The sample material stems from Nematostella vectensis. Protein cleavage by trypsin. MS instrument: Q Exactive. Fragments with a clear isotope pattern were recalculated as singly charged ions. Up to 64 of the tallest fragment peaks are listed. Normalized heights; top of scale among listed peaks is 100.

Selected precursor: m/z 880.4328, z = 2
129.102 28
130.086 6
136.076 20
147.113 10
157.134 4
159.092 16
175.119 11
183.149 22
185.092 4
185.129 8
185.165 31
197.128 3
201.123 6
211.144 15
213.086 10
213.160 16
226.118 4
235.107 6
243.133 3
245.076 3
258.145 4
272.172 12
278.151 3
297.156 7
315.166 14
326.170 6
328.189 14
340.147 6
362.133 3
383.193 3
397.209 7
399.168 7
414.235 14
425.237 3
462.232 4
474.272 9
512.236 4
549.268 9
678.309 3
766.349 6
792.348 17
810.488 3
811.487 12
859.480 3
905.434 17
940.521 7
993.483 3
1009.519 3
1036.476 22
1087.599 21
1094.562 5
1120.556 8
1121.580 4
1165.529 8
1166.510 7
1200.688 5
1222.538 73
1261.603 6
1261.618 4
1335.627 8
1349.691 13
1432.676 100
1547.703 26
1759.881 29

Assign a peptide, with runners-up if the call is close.
#1 LVDPLGEMLNESWEK | confident, 99%

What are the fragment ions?
1432.676 y(12); 1222.538 y(10); 185.165 a(2); 129.102 y(1)-H2O; 1547.703 y(13); 183.149 int. PL-CO; 1036.476 y(8); 905.434 y(7); 792.348 y(6); 159.092 imm. W; 213.160 b(2); 211.144 int. PL; 328.189 b(3); 147.113 y(1); 213.086 int. DP; 549.268 y(4); 1165.529 y(9); 1335.627 y(11); 397.209 int. PLGE; 130.086 y(1)-NH3; 326.170 int. DPL; 185.092 int. DP-CO; 258.145 y(2)-H2O; 462.232 y(3); 678.309 y(5); 383.193 int. DPLG; 425.237 b(4)

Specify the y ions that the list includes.
y1, y3, y4, y5, y6, y7, y8, y9, y10, y11, y12 and y13.